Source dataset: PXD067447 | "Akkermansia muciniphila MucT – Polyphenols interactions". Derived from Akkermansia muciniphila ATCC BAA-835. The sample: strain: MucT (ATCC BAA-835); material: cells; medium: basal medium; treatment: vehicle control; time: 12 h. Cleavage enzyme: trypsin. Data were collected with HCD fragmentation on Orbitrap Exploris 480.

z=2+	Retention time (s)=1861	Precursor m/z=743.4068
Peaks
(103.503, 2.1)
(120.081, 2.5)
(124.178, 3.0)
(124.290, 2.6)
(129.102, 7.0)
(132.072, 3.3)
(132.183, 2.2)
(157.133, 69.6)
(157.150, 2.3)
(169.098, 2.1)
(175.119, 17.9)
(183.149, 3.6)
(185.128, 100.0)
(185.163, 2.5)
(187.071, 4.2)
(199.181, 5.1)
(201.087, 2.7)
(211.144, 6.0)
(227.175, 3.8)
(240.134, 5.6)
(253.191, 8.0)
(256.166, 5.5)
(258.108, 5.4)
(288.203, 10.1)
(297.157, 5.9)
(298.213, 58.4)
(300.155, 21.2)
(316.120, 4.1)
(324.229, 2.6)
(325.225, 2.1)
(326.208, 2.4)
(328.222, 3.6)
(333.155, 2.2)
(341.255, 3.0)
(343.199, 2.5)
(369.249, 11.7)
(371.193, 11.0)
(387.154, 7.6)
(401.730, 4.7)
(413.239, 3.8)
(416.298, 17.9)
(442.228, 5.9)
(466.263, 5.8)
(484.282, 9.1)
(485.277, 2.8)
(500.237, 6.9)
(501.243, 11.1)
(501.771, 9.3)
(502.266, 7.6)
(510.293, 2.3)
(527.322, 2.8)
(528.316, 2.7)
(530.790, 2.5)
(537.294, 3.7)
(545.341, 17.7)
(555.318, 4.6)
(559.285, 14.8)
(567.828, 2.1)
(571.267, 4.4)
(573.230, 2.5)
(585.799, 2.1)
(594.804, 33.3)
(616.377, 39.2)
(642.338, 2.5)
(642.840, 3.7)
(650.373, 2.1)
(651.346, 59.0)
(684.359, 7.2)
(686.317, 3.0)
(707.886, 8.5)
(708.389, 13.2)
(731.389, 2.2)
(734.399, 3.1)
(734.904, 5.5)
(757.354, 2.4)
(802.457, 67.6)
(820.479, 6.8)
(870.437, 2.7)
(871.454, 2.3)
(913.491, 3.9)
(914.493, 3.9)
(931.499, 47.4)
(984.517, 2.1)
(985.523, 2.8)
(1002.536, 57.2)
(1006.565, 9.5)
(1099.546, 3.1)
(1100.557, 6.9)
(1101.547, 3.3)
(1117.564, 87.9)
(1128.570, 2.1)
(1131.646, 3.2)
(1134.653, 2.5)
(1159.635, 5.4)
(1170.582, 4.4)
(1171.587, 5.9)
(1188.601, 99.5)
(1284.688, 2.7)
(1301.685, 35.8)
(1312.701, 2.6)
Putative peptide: ALLADAEWAEKIR (0.99)
Modified residues: none | Theoretical neutral mass: 1484.7987 Da | Mass error: +0.2 ppm | Share of listed intensity explained: 84% | Bonds covered: 12 of 12 | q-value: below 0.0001 | From protein: NADH:flavin oxidoreductase/NADH oxidase (Amuc_1951, B2UNP8) | Residues whose order the peaks leave open: none
Explained peaks:
185.13: b2
1188.60: y10
1117.56: y9
157.13: a2
802.46: y6
651.35: y11++
298.21: b3
1002.54: y8
931.50: y7
616.38: y5
1301.69: y11
594.80: y10++
300.16: int(LAD)
175.12: y1
416.30: y3
545.34: y4
559.29: y9++
708.39: y12++ isotope
369.25: b4
371.19: int(LADA)
288.20: y2
501.77: y8++
484.28: b5
707.89: y12++
387.15: int(ADAE)
684.36: b7
1171.59: y10-H2O isotope
466.26: b5-H2O
258.11: int(ADA)
199.18: int(LL-CO)
401.73: y6++
555.32: b6
1170.58: y10-H2O
187.07: int(AD)
914.49: y7-H2O isotope
913.49: y7-H2O
413.24: int(LLAD)
227.18: int(LL)
642.84: y11-H2O++ isotope
1099.55: y9-H2O
734.40: precursor-H2O++
341.26: a4
527.32: a6
528.32: y4-NH3
201.09: int(AE)
870.44: b8
642.34: y11-H2O++
585.80: y10-H2O++
984.52: y8-H2O